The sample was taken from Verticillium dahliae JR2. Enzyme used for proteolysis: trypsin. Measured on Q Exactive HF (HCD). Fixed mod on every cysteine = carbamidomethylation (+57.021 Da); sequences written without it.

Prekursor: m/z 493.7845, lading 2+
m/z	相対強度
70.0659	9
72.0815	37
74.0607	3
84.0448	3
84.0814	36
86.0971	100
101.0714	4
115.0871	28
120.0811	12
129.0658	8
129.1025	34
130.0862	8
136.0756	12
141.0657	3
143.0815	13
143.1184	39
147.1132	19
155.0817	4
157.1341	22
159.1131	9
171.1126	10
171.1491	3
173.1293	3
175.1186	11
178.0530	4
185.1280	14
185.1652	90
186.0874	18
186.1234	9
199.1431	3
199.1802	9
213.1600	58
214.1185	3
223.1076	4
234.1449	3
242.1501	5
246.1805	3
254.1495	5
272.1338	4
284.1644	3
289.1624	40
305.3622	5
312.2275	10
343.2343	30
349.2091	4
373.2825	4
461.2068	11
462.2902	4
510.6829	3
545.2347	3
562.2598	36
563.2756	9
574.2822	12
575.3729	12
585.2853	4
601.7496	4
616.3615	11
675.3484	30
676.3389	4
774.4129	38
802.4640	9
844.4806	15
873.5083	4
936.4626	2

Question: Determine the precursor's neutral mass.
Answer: The m/z less the proton mass (1.00728), all multiplied by 2, is 985.554 Da.

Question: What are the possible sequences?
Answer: VIVITGDNR
Chance of being right: 0.99

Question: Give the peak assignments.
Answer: 175.12 y1, 289.16 y2, 461.21 y4, 562.26 y5, 675.35 y6, 774.41 y7, 213.16 b2, 312.23 b3, 272.13 y2-NH3, 545.23 y5-NH3, 185.17 a2, 72.08 V immonium, 74.06 T immonium, 86.10 L/I immonium

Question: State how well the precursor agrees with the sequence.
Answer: By calculation the m/z is 493.7851, which means an error of -1.2 ppm.

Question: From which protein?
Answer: Calcium-transporting ATPase (BJF96_g7432, A0AA44WCP2), residues 610 to 618 (other genes whose proteins hold it: 1).

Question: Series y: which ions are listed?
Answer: y1, y2, y4, y5, y6 and y7.